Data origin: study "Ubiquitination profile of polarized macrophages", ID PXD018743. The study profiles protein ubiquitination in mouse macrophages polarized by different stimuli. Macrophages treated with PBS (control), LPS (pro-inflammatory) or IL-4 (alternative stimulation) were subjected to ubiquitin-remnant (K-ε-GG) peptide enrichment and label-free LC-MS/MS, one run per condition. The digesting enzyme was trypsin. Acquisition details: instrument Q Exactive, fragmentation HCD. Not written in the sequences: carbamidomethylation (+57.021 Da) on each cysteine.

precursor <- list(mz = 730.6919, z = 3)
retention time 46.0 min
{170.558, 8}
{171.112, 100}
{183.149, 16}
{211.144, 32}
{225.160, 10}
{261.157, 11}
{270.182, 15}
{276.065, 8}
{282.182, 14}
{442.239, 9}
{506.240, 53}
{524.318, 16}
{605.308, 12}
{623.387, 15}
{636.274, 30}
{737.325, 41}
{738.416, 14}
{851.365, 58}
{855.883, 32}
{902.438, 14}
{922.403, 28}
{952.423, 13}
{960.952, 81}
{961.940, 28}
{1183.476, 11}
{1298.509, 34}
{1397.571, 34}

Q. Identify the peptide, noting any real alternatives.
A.
1. GIVPLAK(+114.04)VDCTANTNTCNK (confident)

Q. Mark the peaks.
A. 171.112: b2, 960.952: y16^2, 851.365: y7, 737.325: y6, 1397.571: y12, 1298.509: y11, 855.883: y14^2, 211.144: internal PL, 636.274: y5, 922.403: y8, 524.318: internal PLAK(+114.04), 183.149: internal PL-CO, 623.387: internal PLAK(+114.04)V, 270.182: b3, 282.182: internal PLA, 738.416: internal PLAK(+114.04)VD, 952.423: y16-NH3^2, 261.157: y2, 1183.476: y10, 276.065: internal DC

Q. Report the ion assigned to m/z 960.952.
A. Ion y16^2 is the peak at m/z 960.952: the last 16 residues (PLAKVDCTANTNTCNK), charge 2+.

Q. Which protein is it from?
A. Protein disulfide-isomerase A3 (Pdia3, P27773), residues 76 to 94.

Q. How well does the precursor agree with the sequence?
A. The error is -1.4 ppm relative to the theoretical m/z of 730.6929.

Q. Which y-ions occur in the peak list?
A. y2, y5, y6, y7, y8, y10, y11, y12, y14 and y16.